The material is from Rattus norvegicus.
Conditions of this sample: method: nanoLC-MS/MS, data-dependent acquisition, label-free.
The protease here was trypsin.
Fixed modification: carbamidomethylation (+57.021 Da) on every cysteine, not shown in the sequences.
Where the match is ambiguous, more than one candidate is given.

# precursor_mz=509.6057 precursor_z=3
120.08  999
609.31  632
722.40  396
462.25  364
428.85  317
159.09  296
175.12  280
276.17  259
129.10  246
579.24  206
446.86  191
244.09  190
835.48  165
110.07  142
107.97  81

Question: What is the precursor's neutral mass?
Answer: Computed: 1525.795 Da. Method: (m/z − 1.00728) × 3.

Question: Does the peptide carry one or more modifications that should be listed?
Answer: No modifications to list.

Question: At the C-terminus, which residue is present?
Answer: Arginine, symbol R.

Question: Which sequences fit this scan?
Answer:
#1 TSFNEILLFWTR (prob. 99%)

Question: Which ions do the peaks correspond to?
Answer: {"immonium F": 120.08, "y4": 609.31, "y5": 722.40, "y3": 462.25, "immonium W": 159.09, "y1": 175.12, "y2": 276.17, "b5": 579.24, "internal-NE": 244.09, "y6": 835.48}

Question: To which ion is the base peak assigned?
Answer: m/z 120.08 = immonium F; the immonium ion of phenylalanine.

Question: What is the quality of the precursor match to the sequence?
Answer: With a calculated m/z of 509.6049, the error comes to +1.5 ppm.

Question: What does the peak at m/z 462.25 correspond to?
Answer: m/z 462.25 = y3; the last 3 residues (WTR), charge 1+.